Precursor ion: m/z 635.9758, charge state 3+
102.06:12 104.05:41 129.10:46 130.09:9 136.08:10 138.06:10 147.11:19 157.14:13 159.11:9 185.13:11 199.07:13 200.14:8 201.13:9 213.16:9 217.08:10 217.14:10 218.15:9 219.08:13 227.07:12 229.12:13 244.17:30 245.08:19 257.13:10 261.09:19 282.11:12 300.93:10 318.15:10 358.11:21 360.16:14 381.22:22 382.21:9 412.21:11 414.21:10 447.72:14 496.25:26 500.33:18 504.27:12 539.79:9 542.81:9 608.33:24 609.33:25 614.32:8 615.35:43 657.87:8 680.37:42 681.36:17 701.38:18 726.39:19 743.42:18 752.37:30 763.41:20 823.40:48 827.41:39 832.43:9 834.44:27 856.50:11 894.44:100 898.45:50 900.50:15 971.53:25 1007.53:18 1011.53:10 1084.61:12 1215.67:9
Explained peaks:
ion	m/z
a1	102.06
immonium M	104.05
y1-H2O	129.10
y1-NH3	130.09
y1	147.11
a2	217.08
b2-H2O	227.07
y2	244.17
b2	245.08
internal SVM	318.15
b3-H2O	358.11
internal MLD	360.16
y5	500.33
y10^2+	542.81
y11^2+	608.33
y6	615.35
y12^2+	657.87
y13^2+	701.38
y7-NH3	726.39
y7	743.42
y8	856.50
y9	971.53
y10	1084.61
Best candidate: EDMESVMLDIQN(+0.98)GAKPK
Assignment confidence: very strong, 99%
Monoisotopic mass: 1904.8860 Da | Precursor error: +10.3 ppm | Share of listed intensity explained: 37% | Backbone bonds with an ion: 12 of 16 | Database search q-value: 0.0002 | Neutral mass: 1904.906 Da

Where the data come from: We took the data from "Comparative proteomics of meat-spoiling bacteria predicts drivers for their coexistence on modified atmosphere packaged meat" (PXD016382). Experimental condition: material: bacterial cells; medium: meat simulation medium; time: exponential growth phase. Digested with trypsin. MS/MS on Q Exactive HF-X, fragmentation by HCD.